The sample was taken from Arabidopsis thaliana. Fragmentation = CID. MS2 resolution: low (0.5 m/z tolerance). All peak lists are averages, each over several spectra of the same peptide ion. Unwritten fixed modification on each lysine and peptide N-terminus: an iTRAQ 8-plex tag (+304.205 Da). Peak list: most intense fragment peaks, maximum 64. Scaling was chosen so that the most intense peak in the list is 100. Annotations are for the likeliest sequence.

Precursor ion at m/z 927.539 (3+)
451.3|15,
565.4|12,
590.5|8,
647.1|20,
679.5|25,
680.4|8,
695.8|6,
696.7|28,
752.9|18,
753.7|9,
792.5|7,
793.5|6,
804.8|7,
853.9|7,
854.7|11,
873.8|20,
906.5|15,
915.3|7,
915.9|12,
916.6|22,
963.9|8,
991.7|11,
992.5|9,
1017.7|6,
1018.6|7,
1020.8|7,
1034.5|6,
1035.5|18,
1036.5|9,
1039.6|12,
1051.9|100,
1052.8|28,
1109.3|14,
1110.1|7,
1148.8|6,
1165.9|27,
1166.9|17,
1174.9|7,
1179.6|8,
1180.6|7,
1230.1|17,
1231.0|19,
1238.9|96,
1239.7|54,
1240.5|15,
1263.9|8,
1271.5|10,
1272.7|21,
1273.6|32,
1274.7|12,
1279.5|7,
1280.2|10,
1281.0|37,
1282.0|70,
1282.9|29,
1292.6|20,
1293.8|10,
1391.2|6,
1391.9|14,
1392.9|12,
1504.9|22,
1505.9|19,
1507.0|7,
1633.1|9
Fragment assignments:
y1 451.3
y2 565.4
y3 679.5
y4 792.5
y5 906.5
y6 1035.5
y7 1148.8
y13²⁺ 915.9
b8 1179.6
b9 1292.6
b9²⁺ 647.1
b10 1391.9
b10²⁺ 696.7
b11 1504.9
b11²⁺ 752.9
b12 1633.1
b13²⁺ 873.8
b16²⁺ 1051.9
b18²⁺ 1165.9
y6-H2O 1017.7
y6-NH3 1018.6
y3+i 680.4
y6+i 1036.5
b8+i 1180.6
b10+i 1392.9
b11+i 1505.9
Candidate sequences: {"DGLTFLDLIVIQIENLNNK": "99%"}
PTMs: only the fixed ones
Molecular formula: C112[13C]14H210N30[15N]2O37
Share of listed intensity explained: 41%
Residues whose order the peaks leave open: D1-L6, D7-L8